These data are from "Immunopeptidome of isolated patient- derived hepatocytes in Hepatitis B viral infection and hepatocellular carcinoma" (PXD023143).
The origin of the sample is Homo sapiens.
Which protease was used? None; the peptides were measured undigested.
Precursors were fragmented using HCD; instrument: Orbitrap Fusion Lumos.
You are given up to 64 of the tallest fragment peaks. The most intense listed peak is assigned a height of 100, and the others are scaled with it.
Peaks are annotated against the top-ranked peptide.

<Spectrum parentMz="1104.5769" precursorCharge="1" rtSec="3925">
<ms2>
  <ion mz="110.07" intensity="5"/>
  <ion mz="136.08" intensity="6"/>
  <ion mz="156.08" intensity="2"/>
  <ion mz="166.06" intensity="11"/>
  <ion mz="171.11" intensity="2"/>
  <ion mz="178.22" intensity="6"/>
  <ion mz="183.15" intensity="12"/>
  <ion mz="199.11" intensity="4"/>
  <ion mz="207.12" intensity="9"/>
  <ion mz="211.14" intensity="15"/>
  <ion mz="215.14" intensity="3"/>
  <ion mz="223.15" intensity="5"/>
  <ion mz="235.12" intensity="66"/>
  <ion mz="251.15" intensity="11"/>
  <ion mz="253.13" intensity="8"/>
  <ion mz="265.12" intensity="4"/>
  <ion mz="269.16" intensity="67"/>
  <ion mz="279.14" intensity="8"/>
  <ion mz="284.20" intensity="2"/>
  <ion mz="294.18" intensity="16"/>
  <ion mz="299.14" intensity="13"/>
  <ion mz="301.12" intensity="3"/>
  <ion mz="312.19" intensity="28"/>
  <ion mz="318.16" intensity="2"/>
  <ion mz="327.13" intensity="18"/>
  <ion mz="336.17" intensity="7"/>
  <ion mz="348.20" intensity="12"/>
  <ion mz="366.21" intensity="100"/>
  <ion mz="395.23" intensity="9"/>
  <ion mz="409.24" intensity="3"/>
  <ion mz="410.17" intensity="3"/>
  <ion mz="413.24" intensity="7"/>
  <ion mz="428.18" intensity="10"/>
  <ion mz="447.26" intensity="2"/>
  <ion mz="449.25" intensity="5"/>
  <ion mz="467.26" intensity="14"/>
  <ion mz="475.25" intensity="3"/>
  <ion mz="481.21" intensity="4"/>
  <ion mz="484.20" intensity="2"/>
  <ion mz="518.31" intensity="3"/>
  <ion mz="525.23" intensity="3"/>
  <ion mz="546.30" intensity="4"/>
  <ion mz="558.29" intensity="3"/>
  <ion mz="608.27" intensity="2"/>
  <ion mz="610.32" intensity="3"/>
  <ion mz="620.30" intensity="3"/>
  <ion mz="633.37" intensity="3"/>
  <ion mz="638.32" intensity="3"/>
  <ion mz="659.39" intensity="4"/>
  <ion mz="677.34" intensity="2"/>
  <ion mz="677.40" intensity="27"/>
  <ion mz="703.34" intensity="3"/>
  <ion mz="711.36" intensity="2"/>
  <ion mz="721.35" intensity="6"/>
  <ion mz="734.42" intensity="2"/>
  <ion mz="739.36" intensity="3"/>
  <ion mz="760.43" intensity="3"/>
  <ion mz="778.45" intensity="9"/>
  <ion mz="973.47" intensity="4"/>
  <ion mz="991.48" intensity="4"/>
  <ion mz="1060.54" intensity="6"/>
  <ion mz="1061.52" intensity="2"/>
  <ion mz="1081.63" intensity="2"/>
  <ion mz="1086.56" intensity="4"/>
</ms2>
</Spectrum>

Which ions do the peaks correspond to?
  110.07 imm H
  136.08 imm Y
  171.11 TP-CO internal
  183.15 PI-CO internal
  199.11 TP internal
  207.12 PH-CO internal
  211.14 PI internal
  215.14 IT internal
  235.12 PH internal
  251.15 y(2)-H2O
  265.12 YT internal
  269.16 y(2)
  294.18 TPI-H2O internal
  299.14 a(2)
  312.19 TPI internal
  318.16 TPH-H2O internal
  327.13 b(2)
  336.17 TPH internal
  348.20 y(3)-H2O
  366.21 y(3)
  409.24 PITP internal
  413.24 TPIT internal
  428.18 b(3)
  449.25 y(4)-H2O
  467.26 y(4)
  475.25 YTPI internal
  525.23 b(4)
  546.30 PITPH internal
  610.32 a(5)
  620.30 b(5)-H2O
  638.32 b(5)
  659.39 y(6)-H2O
  677.40 y(6)
  721.35 b(6)-H2O
  739.36 b(6)
  760.43 y(7)-H2O
  778.45 y(7)
  973.47 b(8)
  1086.56 parent-H2O

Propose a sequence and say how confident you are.
YYTPITPHL
Probability correct: 0.99

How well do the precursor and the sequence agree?
A theoretical m/z of 1104.5724 puts the error at +4.1 ppm.

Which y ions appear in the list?
y2, y3, y4, y6 and y7.

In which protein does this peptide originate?
Polypyrimidine tract-binding protein 3 (PTBP3, O95758), residues 113 to 121.

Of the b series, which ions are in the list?
b2, b3, b4, b5, b6 and b8.